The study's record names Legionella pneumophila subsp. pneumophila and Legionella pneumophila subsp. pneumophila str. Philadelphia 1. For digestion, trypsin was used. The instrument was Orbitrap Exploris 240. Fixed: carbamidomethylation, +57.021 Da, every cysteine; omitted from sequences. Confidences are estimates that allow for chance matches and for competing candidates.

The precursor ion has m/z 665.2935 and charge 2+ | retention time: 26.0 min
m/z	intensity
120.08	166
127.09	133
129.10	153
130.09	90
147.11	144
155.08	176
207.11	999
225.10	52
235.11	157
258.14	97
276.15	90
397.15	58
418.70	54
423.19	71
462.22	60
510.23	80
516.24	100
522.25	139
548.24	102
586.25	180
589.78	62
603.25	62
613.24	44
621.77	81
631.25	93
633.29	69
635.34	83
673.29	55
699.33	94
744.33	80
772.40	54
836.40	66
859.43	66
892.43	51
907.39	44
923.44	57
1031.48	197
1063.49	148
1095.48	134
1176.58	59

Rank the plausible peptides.
SFGDSHIYM[+15.9949]EK - 99%

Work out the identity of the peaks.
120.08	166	F immonium
127.09	133	unknown
129.10	153	y(1)-H2O
130.09	90	y(1)-NH3
147.11	144	y(1)
155.08	176	unknown
207.11	999	a(2)
225.10	52	int(SH)
235.11	157	b(2)
258.14	97	y(2)-H2O
276.15	90	y(2)
397.15	58	int(GDSH)
418.70	54	y(6)²⁺
423.19	71	y(3)
462.22	60	y(7)²⁺
510.23	80	unknown
516.24	100	y(9)-CH4SO²⁺
522.25	139	y(4)-CH4SO
548.24	102	y(9)²⁺
586.25	180	y(4)
589.78	62	y(10)-CH4SO²⁺
603.25	62	a(6)
613.24	44	b(6)-H2O
621.77	81	y(10)²⁺
631.25	93	b(6)
633.29	69	precursor-CH4SO²⁺
635.34	83	y(5)-CH4SO
673.29	55	unknown
699.33	94	y(5)
744.33	80	b(7)
772.40	54	y(6)-CH4SO
836.40	66	y(6)
859.43	66	y(7)-CH4SO
892.43	51	unknown
907.39	44	b(8)
923.44	57	y(7)
1031.48	197	y(9)-CH4SO
1063.49	148	unknown
1095.48	134	y(9)
1176.58	59	unknown

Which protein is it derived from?
Biotin carboxylase (lpg2664, Q5ZS55, Legionella pneumophila), residues 190 to 200.